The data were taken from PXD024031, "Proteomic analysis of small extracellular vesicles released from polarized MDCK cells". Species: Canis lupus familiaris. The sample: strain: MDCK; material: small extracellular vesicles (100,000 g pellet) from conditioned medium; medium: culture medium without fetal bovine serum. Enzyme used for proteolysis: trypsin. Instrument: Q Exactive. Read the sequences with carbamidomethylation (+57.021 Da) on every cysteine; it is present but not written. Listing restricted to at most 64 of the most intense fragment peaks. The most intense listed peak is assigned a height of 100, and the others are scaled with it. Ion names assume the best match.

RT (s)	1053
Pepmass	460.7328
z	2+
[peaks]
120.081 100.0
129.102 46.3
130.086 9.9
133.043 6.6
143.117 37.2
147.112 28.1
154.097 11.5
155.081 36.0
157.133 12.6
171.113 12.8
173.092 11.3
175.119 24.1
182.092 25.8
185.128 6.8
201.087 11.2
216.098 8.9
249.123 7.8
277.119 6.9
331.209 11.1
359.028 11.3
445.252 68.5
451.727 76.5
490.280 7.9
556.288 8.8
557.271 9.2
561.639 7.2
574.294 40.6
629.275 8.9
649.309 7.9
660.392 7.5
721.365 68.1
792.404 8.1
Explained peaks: 120.08 F immonium; 451.73 precursor-H2O(2+); 445.25 y4; 721.37 y6; 574.29 y5; 182.09 b2-H2O; 175.12 y1; 331.21 y3; 557.27 y5-NH3; 629.28 b6-H2O; 556.29 y5-H2O; 792.40 y7; 249.12 internal-FE-CO; 277.12 internal-FE
Possible identities:
1) QAFENGVR 99%
Mods: none
Chemical formula: C39H61N13O13
Monoisotopic mass: 919.4512 Da
Share of listed intensity explained: 62%
Measured neutral mass: 919.451 Da